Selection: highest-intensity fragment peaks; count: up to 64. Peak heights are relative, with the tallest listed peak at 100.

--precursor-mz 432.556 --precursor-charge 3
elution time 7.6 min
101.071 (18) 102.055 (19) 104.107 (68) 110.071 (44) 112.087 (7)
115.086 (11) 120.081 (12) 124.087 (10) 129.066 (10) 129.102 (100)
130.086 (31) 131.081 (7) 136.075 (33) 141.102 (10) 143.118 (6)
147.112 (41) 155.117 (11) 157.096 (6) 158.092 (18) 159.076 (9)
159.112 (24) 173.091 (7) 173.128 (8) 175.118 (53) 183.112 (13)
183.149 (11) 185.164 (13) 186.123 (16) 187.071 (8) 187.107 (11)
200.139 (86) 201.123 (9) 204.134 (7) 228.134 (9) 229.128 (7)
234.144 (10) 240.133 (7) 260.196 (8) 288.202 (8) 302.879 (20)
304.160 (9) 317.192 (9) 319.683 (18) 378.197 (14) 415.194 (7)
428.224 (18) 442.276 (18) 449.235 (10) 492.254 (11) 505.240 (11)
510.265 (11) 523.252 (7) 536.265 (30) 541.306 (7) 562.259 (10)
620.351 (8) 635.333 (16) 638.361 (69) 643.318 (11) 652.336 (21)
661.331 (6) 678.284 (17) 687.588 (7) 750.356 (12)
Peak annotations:
147.112: y1
234.144: y2
378.197: y4
449.235: y5
536.265: y6
635.333: y7
186.123: b2
505.240: b4
562.259: b5
661.331: b6
129.102: y1-18
130.086: y1-17
643.318: b6-18
523.252: b11-17^2
Peptide call: KGTW(diox)GVVSAGSSK, probable
Monoisotopic mass: 1294.6517 Da; Intensity explained: 27%; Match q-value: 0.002; Source protein: Titin (Ttn, A2ASS6); Location: 19437-19449; Species: Mus musculus; Measured neutral mass: 1294.646 Da; Stretches of unproven order: K1-G2, T3-W4, G10-S11

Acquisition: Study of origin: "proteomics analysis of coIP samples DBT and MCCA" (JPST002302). Organism(s): Mus musculus. The sample: genotype: wild type; treatment: anti-MCCA antibody pull-down. The digest was prepared with trypsin. The instrument in this experiment was Q Exactive; ions were fragmented by HCD.